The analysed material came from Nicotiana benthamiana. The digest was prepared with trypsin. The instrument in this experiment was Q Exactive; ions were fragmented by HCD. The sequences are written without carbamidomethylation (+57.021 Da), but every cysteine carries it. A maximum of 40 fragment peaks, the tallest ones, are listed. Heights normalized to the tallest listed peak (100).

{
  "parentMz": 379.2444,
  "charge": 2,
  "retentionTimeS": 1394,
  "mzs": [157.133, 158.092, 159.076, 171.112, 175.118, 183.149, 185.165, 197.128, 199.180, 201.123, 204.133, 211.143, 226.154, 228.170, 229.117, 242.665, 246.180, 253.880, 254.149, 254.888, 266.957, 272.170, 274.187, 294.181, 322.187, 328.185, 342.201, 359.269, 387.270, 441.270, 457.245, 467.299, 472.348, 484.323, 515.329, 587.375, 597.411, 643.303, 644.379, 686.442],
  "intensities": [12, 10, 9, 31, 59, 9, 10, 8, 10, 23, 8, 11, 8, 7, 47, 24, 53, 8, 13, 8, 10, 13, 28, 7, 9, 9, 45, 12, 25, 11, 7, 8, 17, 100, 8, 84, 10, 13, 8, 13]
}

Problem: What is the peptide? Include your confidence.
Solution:
  AVDLIVK (very high)

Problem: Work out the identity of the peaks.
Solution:
171.11	b2+
228.17	y2-H2O+
246.18	y2+
328.19	int VDL
342.20	int DLI
441.27	int VDLI
472.35	y4+
587.38	y5+
686.44	y6+

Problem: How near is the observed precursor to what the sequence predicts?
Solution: By calculation the m/z is 379.2445, which means an error of -0.4 ppm.

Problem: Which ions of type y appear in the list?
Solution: y2, y4, y5 and y6.

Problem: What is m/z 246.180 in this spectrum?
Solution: The peak at m/z 246.180 is y2+: the last 2 residues (VK), charge 1+.